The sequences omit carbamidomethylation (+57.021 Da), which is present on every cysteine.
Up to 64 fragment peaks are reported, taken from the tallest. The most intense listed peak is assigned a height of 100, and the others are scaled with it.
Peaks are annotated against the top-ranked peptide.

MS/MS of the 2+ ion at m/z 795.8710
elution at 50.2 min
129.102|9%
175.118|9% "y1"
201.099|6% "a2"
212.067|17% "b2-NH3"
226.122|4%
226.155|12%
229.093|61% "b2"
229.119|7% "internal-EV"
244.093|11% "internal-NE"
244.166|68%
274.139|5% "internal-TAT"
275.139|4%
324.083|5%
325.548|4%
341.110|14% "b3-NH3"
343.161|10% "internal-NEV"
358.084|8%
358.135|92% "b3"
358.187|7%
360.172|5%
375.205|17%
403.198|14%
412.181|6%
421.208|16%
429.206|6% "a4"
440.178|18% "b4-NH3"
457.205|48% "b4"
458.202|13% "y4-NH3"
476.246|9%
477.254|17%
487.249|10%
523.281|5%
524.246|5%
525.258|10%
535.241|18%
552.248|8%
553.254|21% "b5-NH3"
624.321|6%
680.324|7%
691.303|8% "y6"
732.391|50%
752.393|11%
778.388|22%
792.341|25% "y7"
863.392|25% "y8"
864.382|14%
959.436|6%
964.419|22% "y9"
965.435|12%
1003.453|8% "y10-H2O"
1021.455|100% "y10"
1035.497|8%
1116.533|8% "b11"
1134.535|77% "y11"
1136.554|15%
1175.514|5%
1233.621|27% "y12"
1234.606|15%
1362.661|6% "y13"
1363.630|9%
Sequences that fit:
  NNEVLGTATTDENGR (99%)
Chemical formula: C62H103N21O28
Intensity explained: 59%
Observed mass: 1589.727 Da
Residues the ladder does not order: T10-D11, E12-G14

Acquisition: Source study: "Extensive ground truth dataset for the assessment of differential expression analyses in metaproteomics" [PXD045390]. Proteolysis was carried out with trypsin. Note that the data were acquired on Orbitrap Exploris 480 with HCD fragmentation.